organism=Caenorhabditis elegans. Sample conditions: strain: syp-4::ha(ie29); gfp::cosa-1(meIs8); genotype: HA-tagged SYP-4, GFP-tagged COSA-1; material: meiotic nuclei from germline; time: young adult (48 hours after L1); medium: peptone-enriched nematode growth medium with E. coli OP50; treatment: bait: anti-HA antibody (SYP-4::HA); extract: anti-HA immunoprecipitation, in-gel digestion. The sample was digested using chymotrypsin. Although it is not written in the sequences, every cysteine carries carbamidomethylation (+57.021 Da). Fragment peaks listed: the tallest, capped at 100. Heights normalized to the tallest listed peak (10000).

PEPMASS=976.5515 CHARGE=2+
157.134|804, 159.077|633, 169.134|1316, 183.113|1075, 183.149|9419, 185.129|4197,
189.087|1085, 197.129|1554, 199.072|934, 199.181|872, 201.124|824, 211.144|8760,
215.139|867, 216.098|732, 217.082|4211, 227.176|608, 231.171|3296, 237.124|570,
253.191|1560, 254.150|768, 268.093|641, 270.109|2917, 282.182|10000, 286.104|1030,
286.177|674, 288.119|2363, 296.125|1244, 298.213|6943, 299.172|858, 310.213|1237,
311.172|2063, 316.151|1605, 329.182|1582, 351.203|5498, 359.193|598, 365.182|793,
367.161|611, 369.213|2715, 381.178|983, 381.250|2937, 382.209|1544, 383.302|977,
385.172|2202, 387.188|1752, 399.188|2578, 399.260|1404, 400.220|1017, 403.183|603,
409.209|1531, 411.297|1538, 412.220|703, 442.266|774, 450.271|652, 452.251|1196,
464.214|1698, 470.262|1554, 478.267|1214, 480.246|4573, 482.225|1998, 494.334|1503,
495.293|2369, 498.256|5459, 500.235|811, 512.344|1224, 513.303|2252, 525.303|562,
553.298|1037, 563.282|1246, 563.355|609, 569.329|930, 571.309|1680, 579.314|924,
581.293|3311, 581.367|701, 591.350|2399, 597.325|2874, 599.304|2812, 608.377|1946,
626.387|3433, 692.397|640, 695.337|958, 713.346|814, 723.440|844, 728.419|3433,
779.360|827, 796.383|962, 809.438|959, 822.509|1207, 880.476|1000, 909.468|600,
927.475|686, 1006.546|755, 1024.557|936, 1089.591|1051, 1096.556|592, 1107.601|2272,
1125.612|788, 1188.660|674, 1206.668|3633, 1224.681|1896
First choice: IAIITNPVN[+0.9840]STVPIASEVL, highly likely, 95%
Modified residues: deamidation on N9 | Molecular formula: C88H150N20O29 | Calculated monoisotopic mass: 1951.0878 Da | Share of listed intensity explained: 47% | Backbone bonds with an ion: 10 of 18 | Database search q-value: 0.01 | Species: Caenorhabditis elegans
Identified fragments: 157.134 is a2; 185.129 is b2; 231.171 is y2; 270.109 is int(ASE-H2O); 282.182 is int(PIA); 288.119 is int(ASE); 298.213 is b3; 310.213 is int(VPI); 311.172 is int(NPV); 316.151 is int(SEV); 329.182 is int(ITN); 369.213 is int(PIAS); 381.250 is int(VPIA); 383.302 is a4; 387.188 is int(ASEV); 399.188 is int(PVN[+0.9840]S); 399.260 is int(AIIT); 403.183 is int(VN[+0.9840]ST); 411.297 is b4; 412.220 is int(TNPV); 442.266 is int(IITN); 494.334 is b5-H2O; 498.256 is int(PIASE); 500.235 is int(PVN[+0.9840]ST); 512.344 is b5; 597.325 is int(PIASEV); 599.304 is int(PVN[+0.9840]STV); 608.377 is b6-H2O; 626.387 is b6; 723.440 is b7; 728.419 is y7; 822.509 is b8; 1107.601 is b11-H2O; 1125.612 is b11; 1206.668 is b12-H2O; 1224.681 is b12